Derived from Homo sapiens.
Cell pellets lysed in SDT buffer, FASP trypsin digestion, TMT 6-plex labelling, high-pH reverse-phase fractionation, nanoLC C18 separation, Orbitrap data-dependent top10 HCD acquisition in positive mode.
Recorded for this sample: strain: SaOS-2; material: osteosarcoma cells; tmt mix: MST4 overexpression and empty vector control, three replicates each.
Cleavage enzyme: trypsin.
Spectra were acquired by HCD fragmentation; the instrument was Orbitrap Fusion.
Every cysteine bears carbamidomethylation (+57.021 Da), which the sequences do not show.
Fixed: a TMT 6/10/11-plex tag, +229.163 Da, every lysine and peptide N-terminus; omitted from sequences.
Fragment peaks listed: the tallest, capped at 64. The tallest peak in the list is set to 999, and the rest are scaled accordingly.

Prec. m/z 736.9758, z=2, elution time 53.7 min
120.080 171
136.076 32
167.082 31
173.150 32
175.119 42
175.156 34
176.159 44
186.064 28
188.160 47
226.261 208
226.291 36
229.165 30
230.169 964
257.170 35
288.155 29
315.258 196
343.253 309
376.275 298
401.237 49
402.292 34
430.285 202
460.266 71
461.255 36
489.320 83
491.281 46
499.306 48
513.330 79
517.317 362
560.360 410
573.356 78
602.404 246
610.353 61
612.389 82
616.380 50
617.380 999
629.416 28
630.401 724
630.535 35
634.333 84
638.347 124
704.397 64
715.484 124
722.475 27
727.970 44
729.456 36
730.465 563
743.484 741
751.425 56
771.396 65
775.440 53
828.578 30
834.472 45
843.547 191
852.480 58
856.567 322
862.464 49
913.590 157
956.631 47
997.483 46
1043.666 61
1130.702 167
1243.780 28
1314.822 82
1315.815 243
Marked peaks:
376.275 → y1
560.360 → y3
617.380 → y4
730.465 → y5
843.547 → y6
956.631 → y7
1043.666 → y8
1130.702 → y9
343.253 → b1
430.285 → b2
517.317 → b3
630.401 → b4
743.484 → b5
856.567 → b6
913.590 → b7
513.330 → y8-H2O²⁺
499.306 → b3-H2O
612.389 → b4-H2O
315.258 → a1
402.292 → a2
489.320 → a3
602.404 → a4
828.578 → a6
727.970 → prec-H2O²⁺
288.155 → internal-SSL
401.237 → internal-SSLI
230.169 → whole tag
Peptide: LSSLIIGPSK
How sure: 99%
Could also be: none in contention
Monoisotopic mass: 1471.9380 Da
Precursor error: -0.6 ppm
Matched intensity: 76%
Bond coverage: 8 of 9
Order taken from the database: P8-S9